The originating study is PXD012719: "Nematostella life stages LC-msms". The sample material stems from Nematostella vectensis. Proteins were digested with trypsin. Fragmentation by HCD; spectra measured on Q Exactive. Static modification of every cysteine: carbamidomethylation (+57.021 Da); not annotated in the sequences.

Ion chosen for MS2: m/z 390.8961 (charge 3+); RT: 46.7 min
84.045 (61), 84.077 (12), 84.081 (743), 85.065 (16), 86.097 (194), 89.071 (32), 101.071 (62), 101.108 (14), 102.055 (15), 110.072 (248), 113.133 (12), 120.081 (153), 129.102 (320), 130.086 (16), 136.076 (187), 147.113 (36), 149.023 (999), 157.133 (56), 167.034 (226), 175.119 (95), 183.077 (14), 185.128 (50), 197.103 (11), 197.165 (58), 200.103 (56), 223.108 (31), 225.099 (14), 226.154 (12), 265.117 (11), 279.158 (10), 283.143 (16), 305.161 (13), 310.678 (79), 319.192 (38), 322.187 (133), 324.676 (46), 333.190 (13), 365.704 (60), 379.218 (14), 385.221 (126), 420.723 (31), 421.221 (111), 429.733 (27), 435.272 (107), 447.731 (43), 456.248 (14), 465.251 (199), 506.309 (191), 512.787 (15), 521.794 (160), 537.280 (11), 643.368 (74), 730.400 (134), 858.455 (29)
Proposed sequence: KLAQSHAIFR
Estimated probability: 0.99
Chemical formula: C53H87N17O13; Calculated mass: 1169.6669 Da; Precursor mass error: -0.4 ppm; Backbone bonds with an ion: 9 of 9; Source protein: Glutathione transferase (NEMVEDRAFT_v1g192646, A7SR87); Location: 64-73; Taxon: Nematostella vectensis; Measured neutral mass: 1169.666 Da; Order not fixed by the main ion series: none
Fragment matches: immonium K-NH3 84.081; immonium H 110.072; y8²⁺ 465.251; immonium L/I 86.097; y4 506.309; y9²⁺ 521.794; immonium F 120.081; y6 730.400; y2 322.187; precursor-NH3³⁺ 385.221; y7-NH3²⁺ 421.221; y3 435.272; y1 175.119; y5 643.368; immonium Q 101.071; immonium Q-NH3 84.045; y6²⁺ 365.704; int(AQ) 200.103; int(LA-CO) 157.133; int(LA) 185.128; b6-NH3²⁺ 324.676; y7-H2O²⁺ 420.723; y7 858.455; y7²⁺ 429.733; y9-H2O²⁺ 512.787; y8-H2O²⁺ 456.248; int(SH) 225.099; a1 101.108; y2-NH3 305.161; b6²⁺ 333.190; int(SH-CO) 197.103